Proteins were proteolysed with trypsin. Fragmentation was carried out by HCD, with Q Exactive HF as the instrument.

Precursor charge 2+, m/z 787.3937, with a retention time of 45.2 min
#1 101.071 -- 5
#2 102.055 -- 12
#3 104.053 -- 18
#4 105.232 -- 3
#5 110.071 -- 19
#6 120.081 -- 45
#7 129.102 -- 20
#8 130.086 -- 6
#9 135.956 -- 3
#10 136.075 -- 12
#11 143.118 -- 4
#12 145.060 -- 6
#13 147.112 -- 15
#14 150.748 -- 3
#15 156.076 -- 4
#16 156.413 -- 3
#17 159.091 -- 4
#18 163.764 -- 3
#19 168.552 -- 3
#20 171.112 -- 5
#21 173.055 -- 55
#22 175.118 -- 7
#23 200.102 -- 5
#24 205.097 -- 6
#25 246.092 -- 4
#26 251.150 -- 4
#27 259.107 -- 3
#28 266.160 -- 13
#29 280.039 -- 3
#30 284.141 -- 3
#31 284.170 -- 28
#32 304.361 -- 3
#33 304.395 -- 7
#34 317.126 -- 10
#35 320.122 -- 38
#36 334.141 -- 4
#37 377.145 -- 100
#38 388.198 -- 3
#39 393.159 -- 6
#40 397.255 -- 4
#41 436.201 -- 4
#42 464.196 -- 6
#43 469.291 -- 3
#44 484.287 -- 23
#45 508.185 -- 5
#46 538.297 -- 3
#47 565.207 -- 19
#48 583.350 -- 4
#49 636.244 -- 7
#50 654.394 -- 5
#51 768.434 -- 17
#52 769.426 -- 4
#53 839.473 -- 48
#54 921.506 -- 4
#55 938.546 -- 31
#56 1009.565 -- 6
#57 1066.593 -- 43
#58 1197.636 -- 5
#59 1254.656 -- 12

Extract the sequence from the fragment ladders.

Neutral precursor mass: 1572.773 Da, from m/z 787.3937 at charge 2+.

From the C-terminus, the y series, with water plus one proton (19.018) as its origin:
y1 147.112: +128.094 = K
y2 284.170: +137.058 = H
y3 397.255: +113.085 = L/I
y4 484.287: +87.032 = S
y5 583.350: +99.063 = V
y6 654.394: +71.044 = A
y7 768.434: +114.040 = N
y8 839.473: +71.039 = A
y9 938.546: +99.073 = V
y10 1009.565: +71.019 = A
y11 1066.593: +57.028 = G
y12 1197.636: +131.043 = M
y13 1254.656: +57.020 = G
Last y ion to whole peptide (MH+): 319.12 = a gap, left open

b ladder, read from the N-terminal end, beginning with a proton (1.007):
b 173.055: +172.048 = a gap consistent with D + G
b 320.122: +147.067 = F
b 377.145: +57.023 = G
b 508.185: +131.040 = M
b 565.207: +57.022 = G
b 636.244: +71.037 = A

Sequence with mass gaps: [172.048]FGMGAVANAVSLHK. L stands for leucine or isoleucine, which have the same mass.

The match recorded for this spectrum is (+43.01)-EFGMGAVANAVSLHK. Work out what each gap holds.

Gap 172.048 -> (+43.01)-E (172.048)
Its calculated mass is 1572.772 Da, and the precursor gives 1572.773.

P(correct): 90%
Marked peaks: 377.145 = b(3)+, 173.055 = b(1)+, 839.473 = y(8)+, 120.081 = imm(F), 1066.593 = y(11)+, 320.122 = b(2)+, 938.546 = y(9)+, 284.170 = y(2)+, 484.287 = y(4)+, 129.102 = y(1)-H2O+, 110.071 = imm(H), 565.207 = b(5)+, 104.053 = imm(M), 768.434 = y(7)+, 147.112 = y(1)+, 266.160 = y(2)-H2O+, 102.055 = imm(E), 1254.656 = y(13)+, 317.126 = int GMGA, 636.244 = b(6)+, 1009.565 = y(10)+, 145.060 = a(1)+, 130.086 = y(1)-NH3+, 393.159 = int FGMG, 205.097 = int FG, 171.112 = int AV, 654.394 = y(6)+, 1197.636 = y(12)+, 508.185 = b(4)+, 143.118 = int AV-CO, 246.092 = int GMG, 921.506 = y(9)-NH3+, 251.150 = int LH, 583.350 = y(5)+, 397.255 = y(3)+